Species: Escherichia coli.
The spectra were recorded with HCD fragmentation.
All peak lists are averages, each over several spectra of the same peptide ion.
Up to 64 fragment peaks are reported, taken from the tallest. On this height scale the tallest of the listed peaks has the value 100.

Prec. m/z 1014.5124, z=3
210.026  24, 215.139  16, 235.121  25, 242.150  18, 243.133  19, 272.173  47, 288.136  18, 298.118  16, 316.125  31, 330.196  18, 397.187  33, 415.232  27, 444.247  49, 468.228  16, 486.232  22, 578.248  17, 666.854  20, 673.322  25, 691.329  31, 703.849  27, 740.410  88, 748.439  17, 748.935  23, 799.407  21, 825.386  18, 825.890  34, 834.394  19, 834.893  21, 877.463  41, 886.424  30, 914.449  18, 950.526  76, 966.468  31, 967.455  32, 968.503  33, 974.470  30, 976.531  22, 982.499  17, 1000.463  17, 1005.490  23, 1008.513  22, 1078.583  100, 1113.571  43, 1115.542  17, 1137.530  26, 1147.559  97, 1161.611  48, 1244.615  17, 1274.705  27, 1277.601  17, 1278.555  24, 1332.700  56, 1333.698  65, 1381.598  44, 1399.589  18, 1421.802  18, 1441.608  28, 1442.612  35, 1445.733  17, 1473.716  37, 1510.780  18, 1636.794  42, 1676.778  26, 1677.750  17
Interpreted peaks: 740.410 y7 | 877.463 y8 | 976.531 y9 | 1161.611 y11 | 1274.705 y12 | 235.121 b2 | 834.893 b14++ | 330.196 b3-H2O | 703.849 b12-H2O++ | 825.890 b14-H2O++ | 1008.513 prec-H2O+++
Proposed sequence: HPIYTHFLSQEAQ[Deamidated]DVIGQVHPQTAPAR
Est. probability: 45%
Other contenders: HPIYTHFLSQ[Deamidated]EAQDVIGQVHPQTAPAR 45%
Localization is not certain.
Protein: Arginine N-succinyltransferase (astA, P0AE37); Protein's organism: Escherichia coli